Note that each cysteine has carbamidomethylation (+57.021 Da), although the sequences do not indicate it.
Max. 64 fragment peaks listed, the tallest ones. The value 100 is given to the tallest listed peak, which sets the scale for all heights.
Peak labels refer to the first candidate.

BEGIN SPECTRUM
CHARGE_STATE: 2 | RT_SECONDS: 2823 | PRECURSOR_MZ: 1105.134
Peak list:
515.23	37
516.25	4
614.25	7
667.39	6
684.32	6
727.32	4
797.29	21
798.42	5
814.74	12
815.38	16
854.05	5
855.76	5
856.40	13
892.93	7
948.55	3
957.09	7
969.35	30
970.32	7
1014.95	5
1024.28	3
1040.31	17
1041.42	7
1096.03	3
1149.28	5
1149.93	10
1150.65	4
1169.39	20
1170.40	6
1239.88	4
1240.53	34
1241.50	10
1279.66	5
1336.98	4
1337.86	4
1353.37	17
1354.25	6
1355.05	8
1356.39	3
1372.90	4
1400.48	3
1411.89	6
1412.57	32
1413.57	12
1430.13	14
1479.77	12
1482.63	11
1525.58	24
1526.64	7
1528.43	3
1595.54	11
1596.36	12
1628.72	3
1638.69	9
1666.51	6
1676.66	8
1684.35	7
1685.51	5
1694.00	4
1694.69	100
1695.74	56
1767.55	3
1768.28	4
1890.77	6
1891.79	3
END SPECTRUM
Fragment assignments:
- y5, 515.23
- y6 +V, 614.25
- y7 +L, 727.32
- y8 +E, 856.40
- y12, 1240.53
- y14 +GD, 1412.57
- y15 +L, 1525.58
- y16 +I, 1638.69
- b6, 684.32
- b7 +L, 797.29
- b10 +GDA, 1040.31
- b13 +EAI, 1353.37
- b14 +E, 1482.63
- b15 +L, 1595.54
- b16 +V, 1694.69
- b18 +PV, 1890.77
- b16-18, 1676.66
- y9 or b9, 969.35
- b11 or y11, 1169.39
- precursor-18^2, 1096.03
- y5 iso1, 516.25
- b7 iso1, 798.42
- b10 iso1, 1041.42
- y12 iso1, 1241.50
- b13 iso1, 1354.25
- y14 iso1, 1413.57
- y15 iso1, 1526.64
- b15 iso1, 1596.36
- b16 iso1, 1695.74
- b18 iso1, 1891.79
Putative peptide: KLAEEILGDAEAIELVPVTAK
Match confidence: 90%
Other candidates: none
Mods: none | Formula: C99H169N23O33 | Matched intensity: 72% | Backbone bonds with an ion: 10 of 20 | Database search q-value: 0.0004 | Observed mass: 2208.253 Da | Stretches of unproven order: K1-E5, G8-D9, E11-I13, P17-V18, T19-K21

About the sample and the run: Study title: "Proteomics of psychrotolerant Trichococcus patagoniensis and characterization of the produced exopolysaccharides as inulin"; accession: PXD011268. The sample under study is from Trichococcus patagoniensis. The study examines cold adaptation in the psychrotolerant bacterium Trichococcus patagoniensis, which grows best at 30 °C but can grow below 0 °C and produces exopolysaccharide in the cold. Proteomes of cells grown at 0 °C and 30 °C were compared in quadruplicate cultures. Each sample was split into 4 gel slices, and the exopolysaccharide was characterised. Sample conditions: strain: DSM 18806T; material: cells; treatment: growth at 30 °C; extract: French press lysate, in-gel tryptic digest; fraction: gel slice c. Proteins were digested with trypsin. For these measurements the instrument was LTQ Orbitrap and fragmentation was done by CID. Low-resolution MS/MS; allow 0.5 m/z on fragment masses.